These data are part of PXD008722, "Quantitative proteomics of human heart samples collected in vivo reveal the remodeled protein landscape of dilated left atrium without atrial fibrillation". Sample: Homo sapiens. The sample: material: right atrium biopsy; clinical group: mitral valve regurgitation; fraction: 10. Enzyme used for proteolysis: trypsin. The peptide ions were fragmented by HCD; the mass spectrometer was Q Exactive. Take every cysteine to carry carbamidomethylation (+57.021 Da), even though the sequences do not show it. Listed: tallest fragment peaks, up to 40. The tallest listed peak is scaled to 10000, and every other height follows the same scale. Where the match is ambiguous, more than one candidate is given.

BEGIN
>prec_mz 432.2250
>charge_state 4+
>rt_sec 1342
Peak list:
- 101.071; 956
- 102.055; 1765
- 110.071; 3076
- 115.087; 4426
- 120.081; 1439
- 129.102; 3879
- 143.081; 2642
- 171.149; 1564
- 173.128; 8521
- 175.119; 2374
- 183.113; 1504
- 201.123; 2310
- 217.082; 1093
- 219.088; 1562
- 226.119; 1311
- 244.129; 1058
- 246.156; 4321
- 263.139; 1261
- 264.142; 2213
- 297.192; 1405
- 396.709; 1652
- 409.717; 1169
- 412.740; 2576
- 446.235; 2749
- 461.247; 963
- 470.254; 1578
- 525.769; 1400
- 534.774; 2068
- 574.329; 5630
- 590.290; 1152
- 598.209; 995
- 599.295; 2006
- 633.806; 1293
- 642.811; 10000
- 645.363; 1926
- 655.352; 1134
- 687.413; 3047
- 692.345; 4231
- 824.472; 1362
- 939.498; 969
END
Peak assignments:
175.119 → y1+
246.156 → y2+
446.235 → y4+
574.329 → y5+
687.413 → y6+
824.472 → y7+
412.740 → y7++
939.498 → y8+
470.254 → y8++
534.774 → y9++
599.295 → y10++
642.811 → y11++
692.345 → y12++
143.081 → b2+
244.129 → b3+
461.247 → y8-H2O++
525.769 → y9-H2O++
590.290 → y10-H2O++
633.806 → y11-H2O++
226.119 → b3-H2O+
115.087 → a2+
173.128 → int. TV-CO
183.113 → int. TV-H2O
201.123 → int. TV
217.082 → int. SE
102.055 → immonium E
110.071 → immonium H
Suggested sequence: AATVVSEEDHLKAEAR 99%
Modified residues: none; Theoretical neutral mass: 1724.8693 Da; Precursor mass error: +0.9 ppm; Bond coverage: 13 of 15; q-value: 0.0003; Taxon: Homo sapiens; Residues the ladder does not order: A13-E14